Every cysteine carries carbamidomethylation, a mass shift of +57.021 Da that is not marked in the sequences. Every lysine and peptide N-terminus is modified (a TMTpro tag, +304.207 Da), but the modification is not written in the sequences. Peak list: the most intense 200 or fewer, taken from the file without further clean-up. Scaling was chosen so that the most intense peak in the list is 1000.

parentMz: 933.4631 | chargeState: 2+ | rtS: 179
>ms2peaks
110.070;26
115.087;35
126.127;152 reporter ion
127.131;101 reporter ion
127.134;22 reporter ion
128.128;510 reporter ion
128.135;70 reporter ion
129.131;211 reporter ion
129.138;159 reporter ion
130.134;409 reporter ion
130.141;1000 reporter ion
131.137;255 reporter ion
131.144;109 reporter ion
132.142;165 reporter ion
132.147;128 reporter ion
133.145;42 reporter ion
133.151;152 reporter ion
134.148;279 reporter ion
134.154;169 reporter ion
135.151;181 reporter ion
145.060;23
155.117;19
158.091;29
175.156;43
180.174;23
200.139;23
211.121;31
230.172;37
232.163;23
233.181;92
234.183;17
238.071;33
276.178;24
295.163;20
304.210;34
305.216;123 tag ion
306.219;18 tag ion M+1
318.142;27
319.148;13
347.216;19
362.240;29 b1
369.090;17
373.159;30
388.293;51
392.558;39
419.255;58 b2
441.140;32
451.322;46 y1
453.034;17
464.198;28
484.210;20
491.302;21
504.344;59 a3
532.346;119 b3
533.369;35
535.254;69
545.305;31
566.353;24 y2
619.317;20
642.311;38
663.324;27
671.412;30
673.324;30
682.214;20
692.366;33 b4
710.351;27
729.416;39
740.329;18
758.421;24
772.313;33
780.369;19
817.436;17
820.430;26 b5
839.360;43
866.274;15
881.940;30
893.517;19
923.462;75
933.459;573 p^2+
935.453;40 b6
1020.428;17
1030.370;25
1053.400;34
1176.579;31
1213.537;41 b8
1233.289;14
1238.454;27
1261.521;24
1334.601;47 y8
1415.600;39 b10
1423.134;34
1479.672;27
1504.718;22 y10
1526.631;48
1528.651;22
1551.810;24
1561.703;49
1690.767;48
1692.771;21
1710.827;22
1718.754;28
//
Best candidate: GGICQDYDSDK, 0.99
Elemental formula: C66[13C]14H126N16[15N]4O28S | Calculated monoisotopic mass: 1864.9122 Da | Precursor error: -0.3 ppm | Matched intensity: 73% | Cleavages seen: 9 of 10 | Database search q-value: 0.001 | Measured neutral mass: 1864.912 Da | Termini: one end was not made by the enzyme | Stretches of unproven order: Y7-D8

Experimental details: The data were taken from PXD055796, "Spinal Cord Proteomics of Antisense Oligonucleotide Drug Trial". The sample was taken from Homo sapiens. Sample conditions: run type: fraction series; material: spinal cord tissue; extract: high-pH reversed-phase peptide fraction; fraction: 55. The sample was digested using trypsin. Tandem mass spectra were obtained on Orbitrap Astral by means of HCD fragmentation.